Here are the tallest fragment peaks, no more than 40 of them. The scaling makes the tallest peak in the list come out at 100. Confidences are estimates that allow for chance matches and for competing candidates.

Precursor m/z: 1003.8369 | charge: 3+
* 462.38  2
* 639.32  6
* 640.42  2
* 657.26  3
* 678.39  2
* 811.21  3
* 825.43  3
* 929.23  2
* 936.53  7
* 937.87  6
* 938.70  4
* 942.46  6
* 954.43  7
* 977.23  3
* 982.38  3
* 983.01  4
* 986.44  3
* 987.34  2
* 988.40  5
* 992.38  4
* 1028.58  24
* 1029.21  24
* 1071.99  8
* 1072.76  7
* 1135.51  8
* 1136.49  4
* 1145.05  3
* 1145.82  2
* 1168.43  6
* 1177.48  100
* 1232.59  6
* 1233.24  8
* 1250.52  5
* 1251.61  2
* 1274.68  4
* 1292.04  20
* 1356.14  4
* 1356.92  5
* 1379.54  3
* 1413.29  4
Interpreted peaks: 462.38 = y(4), 678.39 = y(6), 825.43 = y(7), 988.40 = y(8), 1135.51 = y(9), 1250.52 = y(10), 1379.54 = y(11), 1028.58 = y(17)++, 1071.99 = y(18)++, 1177.48 = y(20)++, 1292.04 = y(22)++, 1356.14 = y(23)++, 657.26 = b(6), 954.43 = b(9), 1274.68 = b(22)++, 639.32 = b(6)-H2O, 640.42 = b(6)-H2O iso1, 1136.49 = y(9) iso1, 1251.61 = y(10) iso1
Match: GQLETQPLSPPLQKLEDFYM[Oxidation]TDSISR (firm)
Error: +2.9 ppm
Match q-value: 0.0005

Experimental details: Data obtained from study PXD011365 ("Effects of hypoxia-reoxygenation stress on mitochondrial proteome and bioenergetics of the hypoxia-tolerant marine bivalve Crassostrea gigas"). Origin (species): Magallana gigas. Sample details: material: gill mitochondria. Protease: trypsin. Fragmentation was done with CID. Fragments were measured at unit resolution, so match them within 0.5 m/z.